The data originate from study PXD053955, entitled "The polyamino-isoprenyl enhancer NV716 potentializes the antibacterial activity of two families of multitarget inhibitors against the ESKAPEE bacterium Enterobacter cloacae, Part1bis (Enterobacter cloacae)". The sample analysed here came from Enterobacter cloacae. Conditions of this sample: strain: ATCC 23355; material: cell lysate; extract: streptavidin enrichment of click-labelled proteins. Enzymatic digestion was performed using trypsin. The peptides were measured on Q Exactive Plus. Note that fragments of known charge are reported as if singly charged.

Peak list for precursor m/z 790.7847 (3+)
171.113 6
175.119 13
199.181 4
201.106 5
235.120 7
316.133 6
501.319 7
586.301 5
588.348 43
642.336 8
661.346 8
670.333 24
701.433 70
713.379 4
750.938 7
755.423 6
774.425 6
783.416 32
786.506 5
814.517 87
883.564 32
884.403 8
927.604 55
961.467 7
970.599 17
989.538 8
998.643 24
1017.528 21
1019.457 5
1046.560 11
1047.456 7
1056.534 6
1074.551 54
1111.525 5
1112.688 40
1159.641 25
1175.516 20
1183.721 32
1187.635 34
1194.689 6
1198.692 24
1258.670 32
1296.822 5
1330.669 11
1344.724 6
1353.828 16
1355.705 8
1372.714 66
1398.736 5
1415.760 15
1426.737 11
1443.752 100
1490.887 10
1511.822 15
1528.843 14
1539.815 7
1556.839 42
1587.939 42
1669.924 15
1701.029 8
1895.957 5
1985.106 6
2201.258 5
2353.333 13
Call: LGSQFHIPHGLANALLISNVIR
Estimated probability: 0.99
Chemical formula: C108H176N32O28
Error: -0.4 ppm
Intensity explained: 80%
Fragment ions:
175.119: y_1
501.319: y_4
588.348: y_5
701.433: y_6
814.517: y_7
927.604: y_8
998.643: y_9
1112.688: y_10
1183.721: y_11
1353.828: y_13
1490.887: y_14
1587.939: y_15
1701.029: y_16
171.113: b_2
670.333: b_6
783.416: b_7
1017.528: b_9
1074.551: b_10
1187.635: b_11
1258.670: b_12
1372.714: b_13
1443.752: b_14
1556.839: b_15
1669.924: b_16
1056.534: b_10-H2O
1426.737: b_14-NH3
713.379: b_14-H2O++
1539.815: b_15-NH3
642.336: a_6
755.423: a_7
989.538: a_9
1046.560: a_10
1159.641: a_11
1344.724: a_13
1415.760: a_14
1528.843: a_15
235.120: int(PH)